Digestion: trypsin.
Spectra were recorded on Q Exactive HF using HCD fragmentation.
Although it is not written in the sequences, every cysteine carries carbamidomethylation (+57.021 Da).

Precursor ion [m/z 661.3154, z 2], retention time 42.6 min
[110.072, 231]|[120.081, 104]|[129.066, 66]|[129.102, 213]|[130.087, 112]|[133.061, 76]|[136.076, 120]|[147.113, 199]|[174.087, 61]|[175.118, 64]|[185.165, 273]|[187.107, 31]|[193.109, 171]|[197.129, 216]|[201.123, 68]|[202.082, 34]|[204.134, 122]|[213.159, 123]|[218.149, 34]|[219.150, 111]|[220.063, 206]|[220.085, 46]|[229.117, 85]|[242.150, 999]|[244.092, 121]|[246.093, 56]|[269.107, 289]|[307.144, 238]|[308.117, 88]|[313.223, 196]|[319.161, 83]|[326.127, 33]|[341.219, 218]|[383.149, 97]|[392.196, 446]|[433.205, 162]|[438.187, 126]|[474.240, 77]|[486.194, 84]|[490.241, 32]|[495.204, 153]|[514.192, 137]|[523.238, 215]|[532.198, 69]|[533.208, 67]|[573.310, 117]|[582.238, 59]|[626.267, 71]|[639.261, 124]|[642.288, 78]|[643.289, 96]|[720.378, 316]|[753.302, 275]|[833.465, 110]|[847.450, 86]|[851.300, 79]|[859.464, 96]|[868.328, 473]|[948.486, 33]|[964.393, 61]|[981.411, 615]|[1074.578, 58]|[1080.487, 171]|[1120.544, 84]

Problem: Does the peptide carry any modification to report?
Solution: Modifications to report: none.

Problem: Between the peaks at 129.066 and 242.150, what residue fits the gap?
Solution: Observed 113.084, residue mass 113.084, matched to leucine or isoleucine (L/I).

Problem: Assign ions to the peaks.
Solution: 147.113 is y1 +K, 307.144 is y2 +C, 438.187 is y3 +M, 495.204 is y4 +G, 582.238 is y5 +S, 639.261 is y6 +G, 753.302 is y7 +N, 868.328 is y8 +D, 981.411 is y9 +I, 1080.487 is y10 +V, 129.066 is b2 +GA, 242.150 is b3 +L, 341.219 is b4 +V, 129.102 is y1-H2O, 130.087 is y1-NH3, 851.300 is y8-NH3, 964.393 is y9-NH3, 313.223 is a4, 185.165 is internal LV-CO, 201.123 is internal ID-CO, 202.082 is internal GSG, 213.159 is internal LV, 229.117 is internal ID

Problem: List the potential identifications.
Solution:
1. GALVIDNGSGMCK (99%)

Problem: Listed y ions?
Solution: y1, y2, y3, y4, y5, y6, y7, y8, y9 and y10.

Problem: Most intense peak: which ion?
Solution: At m/z 242.150: b3, corresponding to the first 3 residues (GAL), charge 1+.